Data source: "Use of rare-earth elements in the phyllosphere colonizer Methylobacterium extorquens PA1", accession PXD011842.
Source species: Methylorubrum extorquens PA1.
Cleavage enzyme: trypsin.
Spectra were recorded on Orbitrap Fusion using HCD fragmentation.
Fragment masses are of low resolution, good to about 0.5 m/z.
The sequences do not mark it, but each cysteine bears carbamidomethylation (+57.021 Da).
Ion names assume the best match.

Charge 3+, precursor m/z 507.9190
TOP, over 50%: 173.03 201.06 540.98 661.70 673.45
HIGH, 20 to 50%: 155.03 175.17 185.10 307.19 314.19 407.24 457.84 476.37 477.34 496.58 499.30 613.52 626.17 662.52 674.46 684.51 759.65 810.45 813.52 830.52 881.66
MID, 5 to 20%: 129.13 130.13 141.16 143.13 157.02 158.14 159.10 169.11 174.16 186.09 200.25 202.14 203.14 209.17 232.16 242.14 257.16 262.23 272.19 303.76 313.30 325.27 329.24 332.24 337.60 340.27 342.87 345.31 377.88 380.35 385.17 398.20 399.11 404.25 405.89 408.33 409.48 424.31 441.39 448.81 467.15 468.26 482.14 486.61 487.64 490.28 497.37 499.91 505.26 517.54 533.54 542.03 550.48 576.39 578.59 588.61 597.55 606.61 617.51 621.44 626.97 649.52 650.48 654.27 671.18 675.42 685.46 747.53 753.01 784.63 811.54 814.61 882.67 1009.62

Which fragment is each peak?
y1 +R 175.17
y2 +S 262.23
y5 +GQE 576.39
y6 +P 673.45
y7 +H 810.45
y7++ 405.89
y8 +A 881.66
y9 +Q 1009.62
y9++ 505.26
y10++ +A 540.98
y11++ +L 597.55
y12++ +G 626.17
y13++ +A 661.70
b2 +AE 201.06
b3 +A 272.19
b4 +G 329.24
y1-NH3 158.14
b5-H2O 424.31
a2 173.03
y8++ or y13+++ 441.39
y7 M+1 811.54
y8 M+1 882.67

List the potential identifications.
* AEAGLAQAHPGQESR, 99%

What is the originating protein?
Glucose-6-phosphate 1-dehydrogenase (zwf, A0AAX3WJQ7), residues 117 to 131.

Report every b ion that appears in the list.
b2, b3 and b4.